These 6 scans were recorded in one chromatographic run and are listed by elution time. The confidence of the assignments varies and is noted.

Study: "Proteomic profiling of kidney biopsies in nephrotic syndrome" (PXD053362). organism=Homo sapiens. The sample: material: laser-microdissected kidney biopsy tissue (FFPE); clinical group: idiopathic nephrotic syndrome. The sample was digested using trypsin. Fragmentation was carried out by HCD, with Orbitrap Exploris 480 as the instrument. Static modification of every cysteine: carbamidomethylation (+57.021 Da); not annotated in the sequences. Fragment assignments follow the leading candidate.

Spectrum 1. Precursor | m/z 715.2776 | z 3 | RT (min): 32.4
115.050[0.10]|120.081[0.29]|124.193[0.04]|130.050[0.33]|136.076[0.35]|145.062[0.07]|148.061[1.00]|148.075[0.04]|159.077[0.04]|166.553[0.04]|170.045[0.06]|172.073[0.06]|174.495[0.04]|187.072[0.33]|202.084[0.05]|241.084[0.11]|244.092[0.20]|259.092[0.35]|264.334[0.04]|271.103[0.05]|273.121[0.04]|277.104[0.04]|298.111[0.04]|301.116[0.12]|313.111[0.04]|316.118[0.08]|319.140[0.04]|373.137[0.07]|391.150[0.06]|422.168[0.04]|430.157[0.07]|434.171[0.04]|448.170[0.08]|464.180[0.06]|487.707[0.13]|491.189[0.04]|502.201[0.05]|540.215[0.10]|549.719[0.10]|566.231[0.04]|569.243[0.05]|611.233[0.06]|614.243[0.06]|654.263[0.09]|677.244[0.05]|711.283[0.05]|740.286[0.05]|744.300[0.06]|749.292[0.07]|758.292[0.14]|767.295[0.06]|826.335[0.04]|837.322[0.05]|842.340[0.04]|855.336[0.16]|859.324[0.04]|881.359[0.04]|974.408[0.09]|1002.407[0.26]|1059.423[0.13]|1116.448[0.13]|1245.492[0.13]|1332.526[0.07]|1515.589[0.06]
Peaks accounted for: b2 at 115.050, imm(F) at 120.081, y1-H2O at 130.050, imm(Y) at 136.076, GS internal at 145.062, y1 at 148.061, GE-CO internal at 159.077, GGG internal at 172.073, GE internal at 187.072, b3 at 202.084, GGE internal at 244.092, y2-H2O at 259.092, y2 at 277.104, GGGE internal at 301.116, y3-H2O at 316.118, GFGG internal at 319.140, y4-H2O at 373.137, y4 at 391.150, y5-H2O at 430.157, y5 at 448.170, b7 at 540.215, b15-H2O^2 at 549.719, y6 at 611.233, b16-H2O^2 at 614.243, b9 at 654.263, b10 at 711.283, b20-H2O^2 at 758.292, b20^2 at 767.295, b12-H2O at 837.322, b12 at 855.336, a13 at 974.408, b13 at 1002.407, b14 at 1059.423, b15 at 1116.448, b16 at 1245.492, b17 at 1332.526, b20-H2O at 1515.589
ID: GGSGGSHGGGSGFGGESGGSYGGGEE (prob. 0.99)
Precursor mass error: -0.1 ppm | Protein match: Keratin, type I cytoskeletal 9 (KRT9, P35527) | Neutral mass: 2142.811 Da | Termini: one end was not made by the enzyme | Order not shown by the fragments: G4-H7, S11-G12, G18-S20

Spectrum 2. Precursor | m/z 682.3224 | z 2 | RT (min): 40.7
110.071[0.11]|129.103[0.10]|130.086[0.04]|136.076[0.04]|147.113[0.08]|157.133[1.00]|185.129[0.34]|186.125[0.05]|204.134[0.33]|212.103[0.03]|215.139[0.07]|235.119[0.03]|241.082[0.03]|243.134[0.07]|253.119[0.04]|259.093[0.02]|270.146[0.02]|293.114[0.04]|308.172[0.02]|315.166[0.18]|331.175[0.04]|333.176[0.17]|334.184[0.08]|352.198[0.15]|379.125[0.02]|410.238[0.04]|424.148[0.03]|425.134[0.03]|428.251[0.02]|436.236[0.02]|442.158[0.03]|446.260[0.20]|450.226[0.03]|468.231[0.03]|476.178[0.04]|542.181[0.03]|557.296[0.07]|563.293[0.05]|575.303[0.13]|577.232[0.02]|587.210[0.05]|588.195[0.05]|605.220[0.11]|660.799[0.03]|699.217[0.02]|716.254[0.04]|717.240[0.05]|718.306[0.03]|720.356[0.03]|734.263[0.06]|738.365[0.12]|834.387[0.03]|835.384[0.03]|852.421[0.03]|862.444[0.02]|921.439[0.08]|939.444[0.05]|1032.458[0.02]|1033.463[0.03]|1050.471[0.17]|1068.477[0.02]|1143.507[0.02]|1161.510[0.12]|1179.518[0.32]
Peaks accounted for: y1-H2O at 129.103, y1-NH3 at 130.086, imm(Y) at 136.076, y1 at 147.113, a2 at 157.133, b2 at 185.129, y2-H2O at 186.125, y2 at 204.134, LE-CO internal at 215.139, EE[-18.0106] internal at 241.082, LE internal at 243.134, YE internal at 293.114, y3-H2O at 315.166, y3 at 333.176, y4-H2O at 428.251, EE[-18.0106]SN internal at 442.158, y4 at 446.260, E[-18.0106]SNY internal at 476.178, y5-H2O at 557.296, y5 at 575.303, y6-H2O at 720.356, y6 at 738.365, y7-NH3 at 835.384, y8 at 939.444, y9-H2O at 1032.458, y9 at 1050.471, y10-H2O at 1161.510, y10 at 1179.518
ID: ALEE[-18.0106]SNYELEGK (prob. 0.70) / ALEES[-18.0106]NYELEGK (prob. 0.15) / ALE[-18.0106]ESNYELEGK (prob. 0.05)
Protein match: Keratin, type I cytoskeletal 10 (KRT10, P13645) | Neutral mass: 1362.630 Da

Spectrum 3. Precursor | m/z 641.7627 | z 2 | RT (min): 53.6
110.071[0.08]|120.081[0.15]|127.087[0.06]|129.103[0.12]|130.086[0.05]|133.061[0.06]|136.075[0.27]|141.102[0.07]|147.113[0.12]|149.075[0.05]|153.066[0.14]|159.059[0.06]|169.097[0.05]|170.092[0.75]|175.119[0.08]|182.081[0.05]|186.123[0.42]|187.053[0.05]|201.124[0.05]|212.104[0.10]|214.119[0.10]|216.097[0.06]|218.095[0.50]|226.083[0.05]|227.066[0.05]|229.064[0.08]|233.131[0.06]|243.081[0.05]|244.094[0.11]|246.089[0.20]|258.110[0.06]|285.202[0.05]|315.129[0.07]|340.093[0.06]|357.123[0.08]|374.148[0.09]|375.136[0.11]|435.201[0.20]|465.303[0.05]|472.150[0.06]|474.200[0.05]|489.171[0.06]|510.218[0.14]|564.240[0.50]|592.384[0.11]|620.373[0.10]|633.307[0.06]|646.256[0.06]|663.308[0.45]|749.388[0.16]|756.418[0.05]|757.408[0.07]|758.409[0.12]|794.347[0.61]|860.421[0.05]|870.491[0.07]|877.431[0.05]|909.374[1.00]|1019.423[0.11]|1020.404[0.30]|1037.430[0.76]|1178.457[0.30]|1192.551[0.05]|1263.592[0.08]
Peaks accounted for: imm(Y) at 136.075, y1 at 175.119, QD-CO internal at 216.097, a2 at 218.095, ED[-18.0106] internal at 227.066, b2-NH3 at 229.064, QD internal at 244.094, b2 at 246.089, b3-NH3 at 357.123, b3 at 374.148, y3 at 435.201, b4-NH3 at 472.150, QDMV internal at 474.200, b4 at 489.171, y8-H2O^2 at 510.218, y4 at 564.240, y5 at 663.308, y6 at 794.347, y7 at 909.374, y8-H2O at 1019.423, y8-NH3 at 1020.404, y8 at 1037.430
ID: NMQDMVED[-18.0106]YR (prob. 0.85)
Precursor mass error: -0.7 ppm | Protein match: Keratin, type II cytoskeletal 1 (KRT1, P04264) | Neutral mass: 1281.511 Da | Order not shown by the fragments: N1-M2, D8-Y9

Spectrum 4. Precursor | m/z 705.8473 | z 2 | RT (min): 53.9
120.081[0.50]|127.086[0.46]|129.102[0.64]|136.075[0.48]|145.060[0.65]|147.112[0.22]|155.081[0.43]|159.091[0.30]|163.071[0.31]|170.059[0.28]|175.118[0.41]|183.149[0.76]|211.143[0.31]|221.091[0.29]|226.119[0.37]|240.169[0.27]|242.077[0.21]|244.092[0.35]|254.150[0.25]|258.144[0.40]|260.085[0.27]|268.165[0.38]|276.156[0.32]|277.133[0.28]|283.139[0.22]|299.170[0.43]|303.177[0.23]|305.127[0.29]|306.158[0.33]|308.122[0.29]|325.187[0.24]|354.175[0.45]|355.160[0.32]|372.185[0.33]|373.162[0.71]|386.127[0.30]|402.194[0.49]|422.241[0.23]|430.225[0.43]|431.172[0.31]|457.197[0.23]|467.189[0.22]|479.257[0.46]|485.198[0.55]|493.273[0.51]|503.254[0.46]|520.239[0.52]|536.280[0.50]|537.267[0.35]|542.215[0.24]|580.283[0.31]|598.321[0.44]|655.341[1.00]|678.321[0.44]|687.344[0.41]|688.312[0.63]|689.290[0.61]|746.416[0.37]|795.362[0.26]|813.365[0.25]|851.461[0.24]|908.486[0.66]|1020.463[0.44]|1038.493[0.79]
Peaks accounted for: b2 at 145.060, y2 at 163.071, GPA internal at 226.119, b3-H2O at 242.077, VGP internal at 254.150, y3-H2O at 258.144, b3 at 260.085, GPI internal at 268.165, y3 at 276.156, GPAG internal at 283.139, VGPA internal at 325.187, b5-H2O at 386.127, PVGPA internal at 422.241, y5 at 430.225, PVGPAG internal at 479.257, b6-H2O at 485.198, PAGPIG internal at 493.273, b7-H2O at 542.215, y7 at 598.321, y8 at 655.341, b10-H2O at 795.362, b10 at 813.365, y10 at 851.461, y11 at 908.486, b13-H2O at 1020.463, b13 at 1038.493
ID: GSDGSVGPVGPAGPIGS (prob. 0.99)
Precursor mass error: +1.0 ppm | Protein match: Collagen alpha-2(I) chain (COL1A2, P08123) | Neutral mass: 1409.680 Da | Termini: one end was not made by the enzyme | Order not shown by the fragments: G1-S2, G4-V6, P8-V9, P11-A12, G16-S17

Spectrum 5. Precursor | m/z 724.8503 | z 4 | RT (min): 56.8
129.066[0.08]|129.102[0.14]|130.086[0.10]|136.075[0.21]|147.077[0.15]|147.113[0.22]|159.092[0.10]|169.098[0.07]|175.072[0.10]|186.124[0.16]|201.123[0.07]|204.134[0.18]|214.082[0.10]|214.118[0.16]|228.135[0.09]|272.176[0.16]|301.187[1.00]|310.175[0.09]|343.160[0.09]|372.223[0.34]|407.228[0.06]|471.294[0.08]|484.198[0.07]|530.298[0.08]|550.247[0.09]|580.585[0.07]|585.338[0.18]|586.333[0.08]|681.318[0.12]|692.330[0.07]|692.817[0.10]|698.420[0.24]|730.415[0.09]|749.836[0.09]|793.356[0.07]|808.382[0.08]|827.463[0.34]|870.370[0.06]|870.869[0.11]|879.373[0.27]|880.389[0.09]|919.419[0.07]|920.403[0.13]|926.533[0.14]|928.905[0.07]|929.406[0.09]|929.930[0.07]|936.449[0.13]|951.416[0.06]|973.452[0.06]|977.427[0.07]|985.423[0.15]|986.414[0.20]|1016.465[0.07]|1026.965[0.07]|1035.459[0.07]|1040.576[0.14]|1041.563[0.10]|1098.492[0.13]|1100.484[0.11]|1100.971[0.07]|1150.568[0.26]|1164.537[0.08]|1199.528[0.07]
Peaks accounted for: y1-H2O at 129.102, y1-NH3 at 130.086, y1 at 147.113, AP internal at 169.098, y2-H2O at 186.124, y2 at 204.134, VN internal at 214.118, IN internal at 228.135, y3 at 301.187, NVE internal at 343.160, y4 at 372.223, y5 at 471.294, b8-H2O^2 at 484.198, y6 at 585.338, b12^2 at 692.817, y7 at 698.420, b13^2 at 749.836, b14^2 at 793.356, y8 at 827.463, b16-H2O^2 at 870.370, b16-NH3^2 at 870.869, b16^2 at 879.373, b17-NH3^2 at 920.403, y9 at 926.533, b17^2 at 928.905, b17^2 iso1 at 929.406, b18-NH3^2 at 977.427, b19-NH3^2 at 1026.965, b19^2 at 1035.459, y10 at 1040.576, b9 at 1098.492, b10 at 1199.528
ID: N[+0.9840]HKEEMSQLTGQNSGDVNVEINVAPGK (prob. 0.70) / NHKEEMSQ[+0.9840]LTGQNSGDVNVEINVAPGK (prob. 0.25)
Protein match: Keratin, type I cytoskeletal 9 (KRT9, P35527) | Neutral mass: 2895.372 Da

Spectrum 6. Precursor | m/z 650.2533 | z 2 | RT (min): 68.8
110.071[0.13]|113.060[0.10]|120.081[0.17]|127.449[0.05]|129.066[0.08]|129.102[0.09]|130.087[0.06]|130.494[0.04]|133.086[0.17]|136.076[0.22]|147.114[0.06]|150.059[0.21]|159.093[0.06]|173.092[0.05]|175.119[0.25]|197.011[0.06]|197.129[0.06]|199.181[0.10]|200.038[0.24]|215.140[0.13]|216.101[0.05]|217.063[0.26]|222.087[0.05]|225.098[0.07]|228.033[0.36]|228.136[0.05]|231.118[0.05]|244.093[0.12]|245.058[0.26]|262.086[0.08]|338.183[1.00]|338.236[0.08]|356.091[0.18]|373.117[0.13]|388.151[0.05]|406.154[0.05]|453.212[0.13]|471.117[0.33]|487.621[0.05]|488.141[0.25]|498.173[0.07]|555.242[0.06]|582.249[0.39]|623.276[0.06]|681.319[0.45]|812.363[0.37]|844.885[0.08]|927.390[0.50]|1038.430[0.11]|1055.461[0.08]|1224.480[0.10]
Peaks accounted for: imm(Y) at 136.076, y1 at 175.119, a2 at 217.063, b2-NH3 at 228.033, MV internal at 231.118, QD internal at 244.093, b2 at 245.058, y2 at 338.183, b3-NH3 at 356.091, b3 at 373.117, y3 at 453.212, b4-NH3 at 471.117, b4 at 488.141, y4 at 582.249, y5 at 681.319, y6 at 812.363, y7 at 927.390, y8-NH3 at 1038.430, y8 at 1055.461
ID: N[-17.0265]M[+15.9949]QDMVEDYR (prob. 0.70) / NM[+15.9949]Q[-17.0265]DMVEDYR (prob. 0.05)
Neutral mass: 1298.492 Da